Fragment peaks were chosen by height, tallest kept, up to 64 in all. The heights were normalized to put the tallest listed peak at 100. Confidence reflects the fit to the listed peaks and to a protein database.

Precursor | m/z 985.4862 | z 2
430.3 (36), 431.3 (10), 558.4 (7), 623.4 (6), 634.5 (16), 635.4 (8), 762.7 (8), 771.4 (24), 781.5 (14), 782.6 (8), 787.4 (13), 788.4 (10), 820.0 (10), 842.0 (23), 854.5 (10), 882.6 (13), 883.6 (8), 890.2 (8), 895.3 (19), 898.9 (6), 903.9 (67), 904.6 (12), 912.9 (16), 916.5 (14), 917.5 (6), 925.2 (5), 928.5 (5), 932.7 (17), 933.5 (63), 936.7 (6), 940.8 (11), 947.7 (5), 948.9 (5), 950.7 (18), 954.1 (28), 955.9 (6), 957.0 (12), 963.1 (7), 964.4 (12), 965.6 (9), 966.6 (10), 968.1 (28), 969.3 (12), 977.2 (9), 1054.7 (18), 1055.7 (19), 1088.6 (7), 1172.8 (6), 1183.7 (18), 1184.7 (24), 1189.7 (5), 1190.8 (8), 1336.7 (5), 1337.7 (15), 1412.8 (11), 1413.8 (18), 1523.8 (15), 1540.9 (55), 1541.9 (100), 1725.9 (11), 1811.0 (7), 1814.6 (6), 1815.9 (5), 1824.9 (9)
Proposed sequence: (tmtpro)-SEIFTTAEDNQPSVQ - 99%
PTMs: a TMTpro tag on the N-terminus | Calculated mass: 1968.9601 Da | Precursor error: -1.1 ppm | Intensity explained: 30% | Bond coverage: 7 of 14 | Protein's organism: Streptomyces venezuelae
Explained peaks: y4 = 430.3 | y4 13C = 431.3 | y5 = 558.4 | b3 = 634.5 | b3 13C = 635.4 | b4 = 781.5 | b4 13C = 782.6 | y7 = 787.4 | b5 = 882.6 | b5 13C = 883.6 | y8 = 916.5 | y8 13C = 917.5 | b6-NH3 = 966.6 | b7 = 1054.7 | y10 = 1088.6 | b8 = 1183.7 | y11 = 1189.7 | y12 = 1336.7 | b10 = 1412.8 | b11-NH3 = 1523.8 | b11 = 1540.9

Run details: The sample under study is from Streptomyces venezuelae. Sample details: strain: NRRL B-65442; material: mycelium from agar colonies; time: 5 days; mixed channels: wild type and mtrA deletion, each on MYM agar and R2YE agar; genome: NZ_CP018074.1. Cleaved with trypsin. Precursors were fragmented using CID; instrument: Orbitrap Eclipse. Fragment masses are of low resolution, good to about 0.5 m/z.